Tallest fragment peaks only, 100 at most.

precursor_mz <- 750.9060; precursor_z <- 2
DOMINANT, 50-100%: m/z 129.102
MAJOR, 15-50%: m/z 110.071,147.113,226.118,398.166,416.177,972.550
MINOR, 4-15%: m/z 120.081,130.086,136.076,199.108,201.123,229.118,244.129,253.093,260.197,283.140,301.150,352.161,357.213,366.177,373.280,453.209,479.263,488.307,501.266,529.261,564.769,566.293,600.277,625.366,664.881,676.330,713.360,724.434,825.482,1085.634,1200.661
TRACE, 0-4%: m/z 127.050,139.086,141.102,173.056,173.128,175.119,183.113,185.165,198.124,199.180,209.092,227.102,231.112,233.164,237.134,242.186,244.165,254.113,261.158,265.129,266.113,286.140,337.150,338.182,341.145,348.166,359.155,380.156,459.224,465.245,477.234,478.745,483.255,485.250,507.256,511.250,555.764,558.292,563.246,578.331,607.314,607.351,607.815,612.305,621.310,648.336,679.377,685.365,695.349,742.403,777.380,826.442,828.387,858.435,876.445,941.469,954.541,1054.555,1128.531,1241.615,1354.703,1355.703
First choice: GDKDIFTVHDILK
Conf.: high, 99%
PTMs: none | Chemical formula: C68H109N17O21 | Monoisotopic mass: 1499.7984 Da | Mass error: -0.6 ppm | Matched intensity: 80% | Residues the ladder does not order: G1-D2
Fragment matches:
m/z 147.113: y1
m/z 260.197: y2
m/z 373.280: y3
m/z 488.307: y4
m/z 625.366: y5
m/z 724.434: y6
m/z 825.482: y7
m/z 972.550: y8
m/z 1085.634: y9
m/z 1200.661: y10
m/z 664.881: y11^2
m/z 173.056: b2
m/z 301.150: b3
m/z 416.177: b4
m/z 529.261: b5
m/z 676.330: b6
m/z 777.380: b7
m/z 876.445: b8
m/z 507.256: b9^2
m/z 1128.531: b10
m/z 564.769: b10^2
m/z 1241.615: b11
m/z 621.310: b11^2
m/z 1354.703: b12
m/z 129.102: y1-H2O
m/z 130.086: y1-NH3
m/z 242.186: y2-H2O
m/z 607.351: y5-H2O
m/z 954.541: y8-H2O
m/z 283.140: b3-H2O
m/z 398.166: b4-H2O
m/z 511.250: b5-H2O
m/z 858.435: b8-H2O
m/z 555.764: b10-H2O^2
m/z 612.305: b11-H2O^2
m/z 501.266: a5
m/z 648.336: a6
m/z 173.128: internal-TV-CO
m/z 183.113: internal-TV-H2O
m/z 201.123: internal-TV
m/z 229.118: internal-DI
m/z 233.164: internal-IF-CO
m/z 237.134: internal-VH
m/z 244.129: internal-DK
m/z 253.093: internal-HD
m/z 261.158: internal-IF
m/z 338.182: internal-TVH
m/z 352.161: internal-VHD
m/z 357.213: internal-KDI
m/z 359.155: internal-DKD
m/z 366.177: internal-HDI
m/z 453.209: internal-TVHD
m/z 465.245: internal-VHDI
m/z 477.234: internal-DIFT
m/z 479.263: internal-HDIL
m/z 485.250: internal-FTVH
m/z 110.071: immonium H
m/z 120.081: immonium F
m/z 1355.703: b12 13C

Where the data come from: The material is from Aliivibrio salmonicida LFI1238. Conditions of this sample: strain: LFI1238; medium: minimal medium with 1% beta-chitin as sole carbon source; time: mid-exponential phase. Digestion protease: trypsin. How were the spectra acquired? On Q Exactive, using HCD.